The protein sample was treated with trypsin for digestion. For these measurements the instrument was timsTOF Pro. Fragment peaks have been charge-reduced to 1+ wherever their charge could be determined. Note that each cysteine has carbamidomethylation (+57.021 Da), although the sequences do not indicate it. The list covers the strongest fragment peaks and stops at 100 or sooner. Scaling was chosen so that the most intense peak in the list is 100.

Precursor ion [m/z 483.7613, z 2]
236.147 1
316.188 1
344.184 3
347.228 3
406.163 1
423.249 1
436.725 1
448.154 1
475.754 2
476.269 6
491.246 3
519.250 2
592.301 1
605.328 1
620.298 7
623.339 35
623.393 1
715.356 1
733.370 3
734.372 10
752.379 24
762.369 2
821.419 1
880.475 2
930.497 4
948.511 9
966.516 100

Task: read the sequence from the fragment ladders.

Precursor record: m/z 483.7613 | charge 2+ | neutral mass 965.508 Da.

y fragments, read from the C-terminus, starting with one water and one proton (19.018):
y(n) 347.228: +328.210 = a stretch of undetermined residues
y(n) 476.269: +129.041 = E
y(n) 623.339: +147.070 = F
y(n) 752.379: +129.040 = E
From the end of the y ladder to the whole peptide (MH+): 214.14 = perhaps L/I + T (order unknown)

The b ions, taken from the N-terminus, build up from a proton (1.007):
b(n) 344.184: +343.177 = a stretch of undetermined residues
b(n) 491.246: +147.062 = F
b(n) 620.298: +129.052 = E
b(n) 733.370: +113.072 = L/I
Step from the last b ion to MH+ less water: 215.13 = perhaps K + S (order unknown)

These singly charged ions give only part of the sequence: (214.14 Da)EFEL(215.13 Da). Any L could be I.

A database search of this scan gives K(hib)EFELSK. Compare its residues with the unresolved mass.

214.14 Da is K(hib), whose residues add up to 214.132.
215.13 Da is SK, whose residues add up to 215.127.
Whole peptide: calculated 965.507 Da, measured 965.508.

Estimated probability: 90%
Peak assignments: y3 at 347.228, y4 at 476.269, y5 at 623.339, y6 at 752.379, b2 at 344.184, b3 at 491.246, b4 at 620.298, b5 at 733.370, y5-H2O at 605.328, y6-H2O at 734.372, b5-H2O at 715.356, a2 at 316.188, prec at 966.516, internal-EFE at 406.163